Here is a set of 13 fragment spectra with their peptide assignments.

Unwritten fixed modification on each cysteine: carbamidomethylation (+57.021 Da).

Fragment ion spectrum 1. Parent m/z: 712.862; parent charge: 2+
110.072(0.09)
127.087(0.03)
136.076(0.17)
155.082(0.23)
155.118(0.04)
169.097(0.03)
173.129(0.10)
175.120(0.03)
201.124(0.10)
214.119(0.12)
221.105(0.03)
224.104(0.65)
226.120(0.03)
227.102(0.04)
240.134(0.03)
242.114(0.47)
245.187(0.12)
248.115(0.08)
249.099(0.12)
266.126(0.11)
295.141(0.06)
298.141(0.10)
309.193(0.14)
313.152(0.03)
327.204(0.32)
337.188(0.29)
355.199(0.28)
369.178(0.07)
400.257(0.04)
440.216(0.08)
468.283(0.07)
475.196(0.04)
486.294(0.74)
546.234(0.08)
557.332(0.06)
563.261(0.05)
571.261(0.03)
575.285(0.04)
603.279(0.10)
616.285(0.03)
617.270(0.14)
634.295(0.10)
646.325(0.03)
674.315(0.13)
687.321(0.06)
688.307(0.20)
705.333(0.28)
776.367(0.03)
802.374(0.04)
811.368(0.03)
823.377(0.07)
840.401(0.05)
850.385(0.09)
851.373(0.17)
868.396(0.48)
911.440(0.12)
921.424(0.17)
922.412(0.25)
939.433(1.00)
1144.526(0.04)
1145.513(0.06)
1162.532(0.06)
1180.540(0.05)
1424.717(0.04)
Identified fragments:
| m/z | ion |
|---|---|
| 245.187 | y2 |
| 486.294 | y5 |
| 557.332 | y6 |
| 266.126 | b2 |
| 563.261 | b5 |
| 634.295 | b6 |
| 705.333 | b7 |
| 868.396 | b8 |
| 939.433 | b9 |
| 1180.540 | b12 |
| 468.283 | y5-H2O |
| 248.115 | b2-H2O |
| 249.099 | b2-NH3 |
| 475.196 | b4-NH3 |
| 546.234 | b5-NH3 |
| 616.285 | b6-H2O |
| 617.270 | b6-NH3 |
| 687.321 | b7-H2O |
| 688.307 | b7-NH3 |
| 850.385 | b8-H2O |
| 851.373 | b8-NH3 |
| 921.424 | b9-H2O |
| 922.412 | b9-NH3 |
| 1162.532 | b12-H2O |
| 840.401 | a8 |
| 911.440 | a9 |
| 1424.717 | precursor |
| 127.087 | PG-CO internal |
| 155.082 | PG internal |
| 169.097 | AP internal |
| 173.129 | SI-CO internal |
| 201.124 | SI internal |
| 214.119 | AAA internal |
| 224.104 | PGS-H2O internal |
| 226.120 | APG internal |
| 227.102 | PE internal |
| 242.114 | PGS internal |
| 298.141 | PEA internal |
| 313.152 | APGS internal |
| 355.199 | PGSI internal |
| 369.178 | PEAA internal |
| 440.216 | PEAAA internal |
| 603.279 | PEAAAY internal |
| 110.072 | H immonium |
| 136.076 | Y immonium |
Ranked matches:
1. QHPEAAAYAPGSIL, 0.99

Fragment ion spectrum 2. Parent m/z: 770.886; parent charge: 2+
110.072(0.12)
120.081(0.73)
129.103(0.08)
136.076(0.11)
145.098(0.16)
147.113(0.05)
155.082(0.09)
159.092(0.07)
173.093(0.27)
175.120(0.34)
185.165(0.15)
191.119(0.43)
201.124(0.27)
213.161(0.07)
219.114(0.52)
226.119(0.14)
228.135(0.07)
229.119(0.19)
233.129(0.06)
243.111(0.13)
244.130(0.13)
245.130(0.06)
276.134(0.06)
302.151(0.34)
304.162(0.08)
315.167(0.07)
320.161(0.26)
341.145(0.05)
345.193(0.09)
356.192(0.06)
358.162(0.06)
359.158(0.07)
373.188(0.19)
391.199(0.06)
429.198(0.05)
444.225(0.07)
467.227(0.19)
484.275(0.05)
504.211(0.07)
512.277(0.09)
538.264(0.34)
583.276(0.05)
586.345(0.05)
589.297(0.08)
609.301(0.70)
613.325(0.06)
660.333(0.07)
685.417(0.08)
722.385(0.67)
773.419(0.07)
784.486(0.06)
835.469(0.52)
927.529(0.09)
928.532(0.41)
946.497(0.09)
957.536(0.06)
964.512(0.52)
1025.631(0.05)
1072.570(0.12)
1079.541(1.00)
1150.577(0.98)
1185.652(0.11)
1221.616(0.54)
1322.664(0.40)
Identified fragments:
| m/z | ion |
|---|---|
| 175.120 | y1 |
| 304.162 | y2 |
| 467.227 | y3 |
| 538.264 | y4 |
| 609.301 | y5 |
| 722.385 | y6 |
| 835.469 | y7 |
| 964.512 | y8 |
| 1079.541 | y9 |
| 1150.577 | y10 |
| 1221.616 | y11 |
| 1322.664 | y12 |
| 219.114 | b2 |
| 320.161 | b3 |
| 391.199 | b4 |
| 946.497 | y8-H2O |
| 302.151 | b3-H2O |
| 373.188 | b4-H2O |
| 444.225 | b5-H2O |
| 191.119 | a2 |
| 145.098 | AT-CO internal |
| 155.082 | AT-H2O internal |
| 173.093 | AT internal |
| 226.119 | ATA-H2O internal |
| 244.130 | ATA internal |
| 315.167 | ATAA internal |
| 358.162 | DEL internal |
| 359.158 | TAAD internal |
| 429.198 | ADEL internal |
| 120.081 | F immonium |
| 136.076 | Y immonium |
Ranked matches:
1. FATAADELLAAYER, 0.99

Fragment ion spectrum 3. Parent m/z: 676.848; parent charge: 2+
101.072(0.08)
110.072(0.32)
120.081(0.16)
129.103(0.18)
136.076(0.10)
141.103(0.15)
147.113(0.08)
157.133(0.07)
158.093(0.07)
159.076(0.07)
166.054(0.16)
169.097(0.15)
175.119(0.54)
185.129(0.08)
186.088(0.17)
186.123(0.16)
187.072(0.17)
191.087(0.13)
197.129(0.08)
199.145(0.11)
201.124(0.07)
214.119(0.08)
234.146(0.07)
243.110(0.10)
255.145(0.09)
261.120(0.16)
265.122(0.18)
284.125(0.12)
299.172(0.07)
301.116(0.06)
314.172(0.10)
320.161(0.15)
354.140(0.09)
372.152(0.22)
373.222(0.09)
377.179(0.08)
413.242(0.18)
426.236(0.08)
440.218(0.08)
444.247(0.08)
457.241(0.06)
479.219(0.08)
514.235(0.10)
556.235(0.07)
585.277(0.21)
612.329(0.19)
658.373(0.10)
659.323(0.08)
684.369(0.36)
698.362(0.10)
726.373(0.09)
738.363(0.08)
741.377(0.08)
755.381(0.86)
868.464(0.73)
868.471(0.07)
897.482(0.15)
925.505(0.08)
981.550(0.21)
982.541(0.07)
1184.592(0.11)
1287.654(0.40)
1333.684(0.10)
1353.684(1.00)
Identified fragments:
| m/z | ion |
|---|---|
| 175.119 | y1 |
| 377.179 | y3 |
| 514.235 | y4 |
| 585.277 | y5 |
| 698.362 | y6 |
| 755.381 | y7 |
| 868.464 | y8 |
| 981.550 | y9 |
| 187.072 | b2 |
| 372.152 | b4 |
| 158.093 | y1-NH3 |
| 354.140 | b4-H2O |
| 159.076 | a2 |
| 299.172 | GQI internal |
| 301.116 | DGQ internal |
| 101.072 | Q immonium |
| 110.072 | H immonium |
Ranked matches:
1. ADGQILGLAHSDR, 0.99

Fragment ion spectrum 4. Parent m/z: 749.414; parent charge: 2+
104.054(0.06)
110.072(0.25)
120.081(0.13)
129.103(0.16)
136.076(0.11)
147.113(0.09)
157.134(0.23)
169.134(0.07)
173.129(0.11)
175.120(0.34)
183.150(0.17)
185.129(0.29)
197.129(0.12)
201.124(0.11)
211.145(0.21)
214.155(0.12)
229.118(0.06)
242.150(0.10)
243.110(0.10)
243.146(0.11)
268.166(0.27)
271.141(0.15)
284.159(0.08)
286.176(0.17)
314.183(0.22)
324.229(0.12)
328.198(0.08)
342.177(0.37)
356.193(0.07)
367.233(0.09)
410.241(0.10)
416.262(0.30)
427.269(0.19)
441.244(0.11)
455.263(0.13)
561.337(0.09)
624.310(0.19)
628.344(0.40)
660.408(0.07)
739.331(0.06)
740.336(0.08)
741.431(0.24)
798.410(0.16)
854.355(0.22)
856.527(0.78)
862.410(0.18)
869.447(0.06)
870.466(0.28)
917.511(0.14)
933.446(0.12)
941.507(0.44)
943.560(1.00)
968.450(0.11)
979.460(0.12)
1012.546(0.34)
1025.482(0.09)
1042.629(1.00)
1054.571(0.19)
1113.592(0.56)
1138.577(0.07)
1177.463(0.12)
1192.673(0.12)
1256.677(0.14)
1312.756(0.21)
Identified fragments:
| m/z | ion |
|---|---|
| 175.120 | y1 |
| 416.262 | y4 |
| 628.344 | y6 |
| 741.431 | y7 |
| 870.466 | y8 |
| 941.507 | y9 |
| 1012.546 | y10 |
| 1113.592 | y11 |
| 185.129 | b2 |
| 286.176 | b3 |
| 268.166 | b3-H2O |
| 367.233 | b4-H2O |
| 157.134 | a2 |
| 242.150 | GAL internal |
Ranked matches:
1. LATVTAAELPDGALR, 0.99

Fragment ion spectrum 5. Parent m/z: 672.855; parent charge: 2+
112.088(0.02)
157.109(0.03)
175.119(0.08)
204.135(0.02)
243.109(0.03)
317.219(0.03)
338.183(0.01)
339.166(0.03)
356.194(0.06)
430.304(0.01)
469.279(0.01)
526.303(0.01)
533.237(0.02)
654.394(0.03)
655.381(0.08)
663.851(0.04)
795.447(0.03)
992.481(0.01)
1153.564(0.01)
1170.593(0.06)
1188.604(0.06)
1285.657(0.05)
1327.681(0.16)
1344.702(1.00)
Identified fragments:
| m/z | ion |
|---|---|
| 175.119 | y1 |
| 992.481 | y9 |
| 1188.604 | y11 |
| 795.447 | b8 |
| 1170.593 | b11 |
| 157.109 | y1-H2O |
| 533.237 | y4-NH3 |
| 1153.564 | b11-NH3 |
| 663.851 | precursor-H2O(2+) |
| 1344.702 | precursor |
| 112.088 | R-NH3 immonium |
Ranked matches:
1. RPVGAVSQPYDR, 0.90

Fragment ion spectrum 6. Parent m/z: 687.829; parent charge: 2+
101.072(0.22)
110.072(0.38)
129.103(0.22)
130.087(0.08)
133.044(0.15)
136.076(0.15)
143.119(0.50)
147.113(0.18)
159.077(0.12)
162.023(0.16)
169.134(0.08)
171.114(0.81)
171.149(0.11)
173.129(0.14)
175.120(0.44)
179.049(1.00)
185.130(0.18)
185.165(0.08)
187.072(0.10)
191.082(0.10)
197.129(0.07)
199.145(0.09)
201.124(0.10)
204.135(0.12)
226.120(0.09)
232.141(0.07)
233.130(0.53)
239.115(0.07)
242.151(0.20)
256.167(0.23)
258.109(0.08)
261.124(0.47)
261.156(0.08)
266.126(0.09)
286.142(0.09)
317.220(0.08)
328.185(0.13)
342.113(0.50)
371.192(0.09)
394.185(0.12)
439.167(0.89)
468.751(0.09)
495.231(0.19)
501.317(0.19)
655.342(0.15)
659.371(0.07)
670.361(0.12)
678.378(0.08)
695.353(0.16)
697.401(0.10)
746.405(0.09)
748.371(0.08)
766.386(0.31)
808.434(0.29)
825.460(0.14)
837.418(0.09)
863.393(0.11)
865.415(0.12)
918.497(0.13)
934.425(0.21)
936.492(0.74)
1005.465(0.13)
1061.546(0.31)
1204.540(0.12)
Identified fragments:
| m/z | ion |
|---|---|
| 179.049 | y1 |
| 342.113 | y2 |
| 439.167 | y3 |
| 1204.540 | y10 |
| 171.114 | b2 |
| 242.151 | b3 |
| 808.434 | b8 |
| 936.492 | b9 |
| 468.751 | b9(2+) |
| 143.119 | a2 |
| 159.077 | AS internal |
| 173.129 | SL-CO internal |
| 201.124 | SL internal |
| 226.120 | QP internal |
| 233.130 | PY-CO internal |
| 239.115 | TH internal |
| 261.124 | PY internal |
| 266.126 | HQ internal |
| 394.185 | HQQ internal |
| 495.231 | THQQ internal |
| 101.072 | Q immonium |
| 110.072 | H immonium |
| 133.044 | C(cam) immonium |
| 136.076 | Y immonium |
Ranked matches:
1. VAASLTHQQPYC, 0.99

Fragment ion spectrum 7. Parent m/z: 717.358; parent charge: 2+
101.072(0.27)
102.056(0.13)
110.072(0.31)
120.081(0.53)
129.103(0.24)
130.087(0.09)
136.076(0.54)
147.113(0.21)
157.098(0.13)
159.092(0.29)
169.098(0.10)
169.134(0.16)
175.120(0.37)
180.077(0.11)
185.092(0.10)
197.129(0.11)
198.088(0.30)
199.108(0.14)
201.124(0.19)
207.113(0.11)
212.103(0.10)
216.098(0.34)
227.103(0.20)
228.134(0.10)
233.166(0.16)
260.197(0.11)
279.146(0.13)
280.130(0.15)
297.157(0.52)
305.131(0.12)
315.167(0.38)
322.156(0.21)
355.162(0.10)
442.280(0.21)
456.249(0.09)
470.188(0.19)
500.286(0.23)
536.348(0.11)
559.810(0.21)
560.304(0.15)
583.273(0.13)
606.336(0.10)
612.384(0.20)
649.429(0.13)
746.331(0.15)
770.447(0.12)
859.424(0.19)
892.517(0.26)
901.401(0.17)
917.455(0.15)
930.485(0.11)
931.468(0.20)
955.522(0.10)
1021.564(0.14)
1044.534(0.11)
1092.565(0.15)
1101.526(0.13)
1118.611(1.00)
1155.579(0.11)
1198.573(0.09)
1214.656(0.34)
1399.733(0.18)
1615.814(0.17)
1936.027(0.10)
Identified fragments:
| m/z | ion |
|---|---|
| 147.113 | y1 |
| 500.286 | y5 |
| 955.522 | y9 |
| 129.103 | y1-H2O |
| 130.087 | y1-NH3 |
| 201.124 | y2-NH3 |
| 315.167 | y3-NH3 |
| 1198.573 | b10-H2O |
| 322.156 | a2 |
| 102.056 | E immonium |
| 136.076 | Y immonium |
| 159.092 | W immonium |
Ranked matches:
1. WYEIDLNPANAK, 0.90

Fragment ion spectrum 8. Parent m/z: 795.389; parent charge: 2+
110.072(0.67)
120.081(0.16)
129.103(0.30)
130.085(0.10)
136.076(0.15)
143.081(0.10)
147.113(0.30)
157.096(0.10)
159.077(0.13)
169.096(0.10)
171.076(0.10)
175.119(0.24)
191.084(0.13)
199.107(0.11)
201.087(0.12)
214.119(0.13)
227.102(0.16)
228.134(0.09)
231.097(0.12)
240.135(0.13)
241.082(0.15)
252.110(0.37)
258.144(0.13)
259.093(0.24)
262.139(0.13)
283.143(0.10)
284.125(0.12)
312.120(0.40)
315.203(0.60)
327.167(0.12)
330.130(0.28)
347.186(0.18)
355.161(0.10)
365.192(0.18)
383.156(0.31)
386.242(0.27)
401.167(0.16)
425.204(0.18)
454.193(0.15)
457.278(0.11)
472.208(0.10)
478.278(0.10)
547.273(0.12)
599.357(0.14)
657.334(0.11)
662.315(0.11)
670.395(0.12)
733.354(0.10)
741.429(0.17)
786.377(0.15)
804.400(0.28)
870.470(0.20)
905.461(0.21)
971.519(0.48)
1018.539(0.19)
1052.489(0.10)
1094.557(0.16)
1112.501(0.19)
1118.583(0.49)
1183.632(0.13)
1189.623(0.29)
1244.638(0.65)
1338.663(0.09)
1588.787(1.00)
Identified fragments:
| m/z | ion |
|---|---|
| 147.113 | y1 |
| 315.203 | y3 |
| 386.242 | y4 |
| 457.278 | y5 |
| 599.357 | y7 |
| 670.395 | y8 |
| 741.429 | y9 |
| 870.470 | y10 |
| 971.519 | y11 |
| 1118.583 | y12 |
| 1189.623 | y13 |
| 259.093 | b2 |
| 330.130 | b3 |
| 401.167 | b4 |
| 472.208 | b5 |
| 129.103 | y1-H2O |
| 130.085 | y1-NH3 |
| 241.082 | b2-H2O |
| 312.120 | b3-H2O |
| 383.156 | b4-H2O |
| 454.193 | b5-H2O |
| 231.097 | a2 |
| 143.081 | AA internal |
| 169.096 | AP internal |
| 201.087 | EA internal |
| 214.119 | AAA internal |
| 240.135 | AAP internal |
| 120.081 | F immonium |
Ranked matches:
1. EEAAAFTEAAAAAAPAK, 0.90

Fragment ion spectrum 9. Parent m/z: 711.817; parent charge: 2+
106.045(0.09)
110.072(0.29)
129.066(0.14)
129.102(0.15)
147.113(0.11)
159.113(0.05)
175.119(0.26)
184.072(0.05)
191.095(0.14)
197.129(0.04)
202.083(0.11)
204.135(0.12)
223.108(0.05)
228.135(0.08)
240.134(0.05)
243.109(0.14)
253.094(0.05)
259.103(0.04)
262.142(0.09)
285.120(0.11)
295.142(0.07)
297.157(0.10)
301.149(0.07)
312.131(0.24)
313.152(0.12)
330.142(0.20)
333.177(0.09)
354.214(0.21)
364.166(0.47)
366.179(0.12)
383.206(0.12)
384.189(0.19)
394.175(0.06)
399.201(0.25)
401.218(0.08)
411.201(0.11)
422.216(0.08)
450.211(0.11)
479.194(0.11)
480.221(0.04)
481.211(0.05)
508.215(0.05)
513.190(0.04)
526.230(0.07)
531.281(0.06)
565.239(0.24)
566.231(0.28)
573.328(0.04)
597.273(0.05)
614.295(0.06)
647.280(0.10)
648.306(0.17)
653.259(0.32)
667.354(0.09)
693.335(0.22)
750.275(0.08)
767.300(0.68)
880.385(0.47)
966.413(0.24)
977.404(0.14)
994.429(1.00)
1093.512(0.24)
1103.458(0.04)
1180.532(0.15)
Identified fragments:
| m/z | ion |
|---|---|
| 147.113 | y1 |
| 204.135 | y2 |
| 364.166 | y3 |
| 479.194 | y4 |
| 566.231 | y5 |
| 653.259 | y6 |
| 767.300 | y7 |
| 880.385 | y8 |
| 994.429 | y9 |
| 1180.532 | y11 |
| 129.066 | b2 |
| 243.109 | b3 |
| 330.142 | b4 |
| 129.102 | y1-H2O |
| 750.275 | y7-NH3 |
| 977.404 | y9-NH3 |
| 312.131 | b4-H2O |
| 411.201 | b5-H2O |
| 526.230 | b6-NH3 |
| 184.072 | NS-H2O internal |
| 202.083 | NS internal |
| 228.135 | NL internal |
| 259.103 | GNS internal |
| 301.149 | NSV internal |
Ranked matches:
1. AGNSVNLNSSDCGK, 0.99

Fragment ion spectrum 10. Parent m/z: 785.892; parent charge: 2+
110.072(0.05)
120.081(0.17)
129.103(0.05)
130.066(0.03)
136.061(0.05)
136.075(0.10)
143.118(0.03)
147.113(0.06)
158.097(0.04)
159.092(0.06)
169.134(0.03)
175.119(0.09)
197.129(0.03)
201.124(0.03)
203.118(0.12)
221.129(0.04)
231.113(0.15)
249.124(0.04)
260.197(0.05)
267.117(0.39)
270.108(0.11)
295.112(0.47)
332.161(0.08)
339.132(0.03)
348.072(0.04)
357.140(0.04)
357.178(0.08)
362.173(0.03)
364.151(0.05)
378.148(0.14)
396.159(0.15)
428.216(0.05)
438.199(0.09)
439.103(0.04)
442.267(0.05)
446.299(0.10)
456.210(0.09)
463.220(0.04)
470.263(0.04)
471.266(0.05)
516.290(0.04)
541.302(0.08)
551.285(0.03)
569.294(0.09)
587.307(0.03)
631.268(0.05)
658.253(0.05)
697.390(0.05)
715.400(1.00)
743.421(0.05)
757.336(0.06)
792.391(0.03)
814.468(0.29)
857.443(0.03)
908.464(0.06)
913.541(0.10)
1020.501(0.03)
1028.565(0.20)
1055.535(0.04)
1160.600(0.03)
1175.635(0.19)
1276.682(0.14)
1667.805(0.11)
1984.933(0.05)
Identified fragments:
| m/z | ion |
|---|---|
| 147.113 | y1 |
| 260.197 | y2 |
| 446.299 | y4 |
| 715.400 | y7 |
| 814.468 | y8 |
| 913.541 | y9 |
| 1028.565 | y10 |
| 1175.635 | y11 |
| 1276.682 | y12 |
| 295.112 | b2 |
| 396.159 | b3 |
| 658.253 | b5 |
| 129.103 | y1-H2O |
| 697.390 | y7-H2O |
| 231.113 | b2-CH4SO |
| 332.161 | b3-CH4SO |
| 378.148 | b3-H2O |
| 792.391 | b7-CH4SO |
| 267.117 | a2 |
| 169.134 | VP-CO internal |
| 197.129 | VP internal |
| 221.129 | FT-CO internal |
| 249.124 | FT internal |
| 270.108 | PGD internal |
| 357.140 | PGDS internal |
| 362.173 | FDV internal |
| 364.151 | TFD internal |
| 456.210 | PGDSV internal |
| 463.220 | TFDV internal |
| 569.294 | PGDSVL internal |
| 120.081 | F immonium |
Ranked matches:
1. M[Oxidation]FTFDVVPGDSVLK, 0.99

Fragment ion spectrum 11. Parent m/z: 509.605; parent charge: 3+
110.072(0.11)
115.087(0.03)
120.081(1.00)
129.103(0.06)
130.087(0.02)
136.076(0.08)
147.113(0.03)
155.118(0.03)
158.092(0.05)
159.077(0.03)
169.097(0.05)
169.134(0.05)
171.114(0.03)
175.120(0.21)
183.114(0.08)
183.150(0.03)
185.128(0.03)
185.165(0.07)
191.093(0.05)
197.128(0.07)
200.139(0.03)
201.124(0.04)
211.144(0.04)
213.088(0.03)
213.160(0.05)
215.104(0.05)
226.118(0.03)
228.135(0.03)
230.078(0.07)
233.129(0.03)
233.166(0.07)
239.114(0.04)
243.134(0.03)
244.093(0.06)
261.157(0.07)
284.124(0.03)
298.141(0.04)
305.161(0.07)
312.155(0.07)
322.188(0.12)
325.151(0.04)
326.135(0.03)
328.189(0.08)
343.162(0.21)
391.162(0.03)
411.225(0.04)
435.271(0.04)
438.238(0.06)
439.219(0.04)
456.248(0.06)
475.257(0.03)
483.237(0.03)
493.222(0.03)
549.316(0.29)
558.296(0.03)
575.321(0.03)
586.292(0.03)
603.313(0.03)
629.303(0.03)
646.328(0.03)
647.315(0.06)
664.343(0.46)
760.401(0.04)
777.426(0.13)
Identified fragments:
| m/z | ion |
|---|---|
| 175.120 | y1 |
| 322.188 | y2 |
| 435.271 | y3 |
| 549.316 | y4 |
| 664.343 | y5 |
| 777.426 | y6 |
| 244.093 | b2 |
| 343.162 | b3 |
| 456.248 | b4 |
| 603.313 | b5 |
| 158.092 | y1-NH3 |
| 305.161 | y2-NH3 |
| 646.328 | y5-H2O |
| 647.315 | y5-NH3 |
| 760.401 | y6-NH3 |
| 325.151 | b3-H2O |
| 326.135 | b3-NH3 |
| 438.238 | b4-H2O |
| 439.219 | b4-NH3 |
| 586.292 | b5-NH3 |
| 575.321 | a5 |
| 185.165 | VL-CO internal |
| 200.139 | NI-CO internal |
| 213.160 | VL internal |
| 215.104 | DV internal |
| 228.135 | NI internal |
| 230.078 | DN internal |
| 328.189 | DVL internal |
| 475.257 | DVLF internal |
| 120.081 | F immonium |
Ranked matches:
1. QDVLFFIDNIFR, 0.99

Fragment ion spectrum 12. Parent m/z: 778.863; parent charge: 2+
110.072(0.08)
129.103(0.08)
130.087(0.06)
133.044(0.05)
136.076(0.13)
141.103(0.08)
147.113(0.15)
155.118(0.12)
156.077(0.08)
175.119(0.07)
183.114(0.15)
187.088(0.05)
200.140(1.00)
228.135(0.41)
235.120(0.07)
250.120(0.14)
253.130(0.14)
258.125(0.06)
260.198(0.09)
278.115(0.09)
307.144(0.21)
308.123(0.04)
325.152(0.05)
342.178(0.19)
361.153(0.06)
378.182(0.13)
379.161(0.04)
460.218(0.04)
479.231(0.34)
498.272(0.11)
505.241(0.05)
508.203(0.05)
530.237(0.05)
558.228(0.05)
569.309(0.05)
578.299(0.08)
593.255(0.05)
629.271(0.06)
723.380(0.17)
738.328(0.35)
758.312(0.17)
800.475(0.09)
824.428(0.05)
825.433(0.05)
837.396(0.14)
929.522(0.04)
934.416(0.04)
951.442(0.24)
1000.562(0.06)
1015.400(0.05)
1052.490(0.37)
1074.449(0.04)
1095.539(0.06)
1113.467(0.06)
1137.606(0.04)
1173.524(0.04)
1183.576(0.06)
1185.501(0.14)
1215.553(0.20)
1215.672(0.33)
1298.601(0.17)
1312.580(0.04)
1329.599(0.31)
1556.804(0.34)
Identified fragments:
| m/z | ion |
|---|---|
| 147.113 | y1 |
| 307.144 | y2 |
| 378.182 | y3 |
| 479.231 | y4 |
| 578.299 | y5 |
| 738.328 | y6 |
| 837.396 | y7 |
| 951.442 | y8 |
| 1052.490 | y9 |
| 1215.553 | y10 |
| 1329.599 | y11 |
| 228.135 | b2 |
| 342.178 | b3 |
| 505.241 | b4 |
| 129.103 | y1-H2O |
| 130.087 | y1-NH3 |
| 361.153 | y3-NH3 |
| 934.416 | y8-NH3 |
| 1312.580 | y11-NH3 |
| 325.152 | b3-NH3 |
| 200.140 | a2 |
| 250.120 | NY-CO internal |
| 278.115 | NY internal |
| 379.161 | NYT internal |
| 133.044 | C(cam) immonium |
| 136.076 | Y immonium |
Ranked matches:
1. NINYTNVCVTACK, 0.99

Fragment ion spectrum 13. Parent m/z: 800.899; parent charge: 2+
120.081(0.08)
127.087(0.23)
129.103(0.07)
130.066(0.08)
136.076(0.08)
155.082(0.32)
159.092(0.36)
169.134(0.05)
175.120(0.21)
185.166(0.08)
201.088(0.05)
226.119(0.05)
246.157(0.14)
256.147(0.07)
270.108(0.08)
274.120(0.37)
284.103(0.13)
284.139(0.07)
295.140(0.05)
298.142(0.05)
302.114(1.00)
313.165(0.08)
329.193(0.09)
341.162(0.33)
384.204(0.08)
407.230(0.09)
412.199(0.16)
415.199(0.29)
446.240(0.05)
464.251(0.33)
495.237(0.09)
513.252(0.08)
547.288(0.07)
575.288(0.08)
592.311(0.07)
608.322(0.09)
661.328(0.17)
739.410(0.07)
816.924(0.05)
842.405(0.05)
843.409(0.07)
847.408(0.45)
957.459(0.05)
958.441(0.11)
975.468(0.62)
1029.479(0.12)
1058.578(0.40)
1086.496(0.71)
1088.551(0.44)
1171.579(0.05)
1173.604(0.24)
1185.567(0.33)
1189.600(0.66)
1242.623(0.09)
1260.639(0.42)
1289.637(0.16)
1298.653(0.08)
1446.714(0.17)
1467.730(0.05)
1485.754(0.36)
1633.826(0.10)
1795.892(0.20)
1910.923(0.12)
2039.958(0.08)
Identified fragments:
| m/z | ion |
|---|---|
| 175.120 | y1 |
| 246.157 | y2 |
| 446.240 | y4 |
| 547.288 | y5 |
| 661.328 | y6 |
| 847.408 | y7 |
| 975.468 | y8 |
| 1088.551 | y9 |
| 1189.600 | y10 |
| 1260.639 | y11 |
| 1446.714 | y12 |
| 155.082 | b2 |
| 341.162 | b3 |
| 412.199 | b4 |
| 513.252 | b5 |
| 415.199 | y7-H2O(2+) |
| 957.459 | y8-H2O |
| 958.441 | y8-NH3 |
| 1171.579 | y10-H2O |
| 1242.623 | y11-H2O |
| 495.237 | b5-H2O |
| 608.322 | b6-H2O |
| 127.087 | a2 |
| 313.165 | a3 |
| 384.204 | a4 |
| 201.088 | AE internal |
| 256.147 | PW-CO internal |
| 284.139 | PW internal |
| 159.092 | W immonium |
Ranked matches:
1. GPWATIQWNTAEAR, 0.99

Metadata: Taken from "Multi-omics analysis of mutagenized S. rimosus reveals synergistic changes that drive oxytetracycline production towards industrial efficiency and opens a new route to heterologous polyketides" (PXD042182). In terms of species, the sample is from Streptomyces rimosus subsp. rimosus. The proteins underwent trypsin digestion. The instrument was Q Exactive HF. Note that fragments of known charge are reported as if singly charged.